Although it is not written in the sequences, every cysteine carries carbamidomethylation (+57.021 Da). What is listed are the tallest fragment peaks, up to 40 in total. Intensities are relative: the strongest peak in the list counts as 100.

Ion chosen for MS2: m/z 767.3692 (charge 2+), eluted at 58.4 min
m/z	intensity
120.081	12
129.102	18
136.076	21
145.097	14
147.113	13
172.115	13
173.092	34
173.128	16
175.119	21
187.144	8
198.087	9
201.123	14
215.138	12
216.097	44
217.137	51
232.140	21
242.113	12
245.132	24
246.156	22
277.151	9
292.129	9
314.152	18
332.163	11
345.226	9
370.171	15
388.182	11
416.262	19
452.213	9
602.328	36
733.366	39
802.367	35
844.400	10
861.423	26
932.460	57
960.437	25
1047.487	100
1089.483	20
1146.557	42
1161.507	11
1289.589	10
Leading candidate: ATSQVDAQMGEALGR
Probability: 99%
Theoretical neutral mass: 1532.7253 Da
Matched intensity: 58%
Bonds covered: 11 of 14
Measured neutral mass: 1532.724 Da
Order taken from the database: A1-T2, S3-Q4, G10-E11
Assigned peaks: y(10)+ 1047.487, y(9)+ 932.460, int. SQ 216.097, y(11)+ 1146.557, y(7)+ 733.366, y(6)+ 602.328, b(2)+ 173.092, y(8)+ 861.423, y(1)+ 175.119, y(2)+ 232.140, y(4)+ 416.262, b(4)-H2O+ 370.171, a(2)+ 145.097, b(3)-H2O+ 242.113, b(4)+ 388.182, y(8)-NH3+ 844.400, y(3)+ 345.226, int. SQ-H2O 198.087

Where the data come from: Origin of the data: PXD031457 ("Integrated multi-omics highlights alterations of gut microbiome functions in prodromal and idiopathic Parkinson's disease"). Recorded for this sample: organism: human gut metagenome; material: feces. Proteins were proteolysed with trypsin. Acquired on Q Exactive HF.